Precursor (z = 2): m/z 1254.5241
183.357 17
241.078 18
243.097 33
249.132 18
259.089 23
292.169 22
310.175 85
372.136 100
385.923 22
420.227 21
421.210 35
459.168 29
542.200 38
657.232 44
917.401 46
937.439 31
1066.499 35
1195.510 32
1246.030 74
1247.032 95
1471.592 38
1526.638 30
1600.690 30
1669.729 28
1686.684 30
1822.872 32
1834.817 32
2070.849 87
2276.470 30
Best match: (ac)-AEESTDFSQFEEERNNDQYK - fairly confident
Modifications: acetylation on the N-terminus
Chemical formula: C105H150N28O44
Precursor mass error: -1.0 ppm
Matched intensity: 60%
Bonds covered: 8 of 19
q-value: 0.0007
Protein: Rho GDP-dissociation inhibitor (RDI1, Q12434)
Position in protein: 2-21
Species: Saccharomyces cerevisiae
Observed mass: 2507.034 Da
Order not shown by the fragments: A1-E2, T5-D6, F7-E12, R14-D17, Y19-K20
Fragment annotation: 243.097 b2, 259.089 int(EE), 310.175 y2, 372.136 b3, 421.210 y3-17, 459.168 b4, 542.200 b5-18, 657.232 b6-18, 917.401 y14^2+, 937.439 y7, 1066.499 y8, 1246.030 prec-17^2+, 1669.729 y13-17, 2070.849 b17

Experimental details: The sample comes from Saccharomyces cerevisiae. Sample conditions: strain: S288c (ATCC 204508); material: tryptic digest of whole cells with spiked-in protein digests; spike-in mixture: sample 1. The peptides result from digestion with trypsin. The peptide ions were fragmented by HCD; the mass spectrometer was Q Exactive.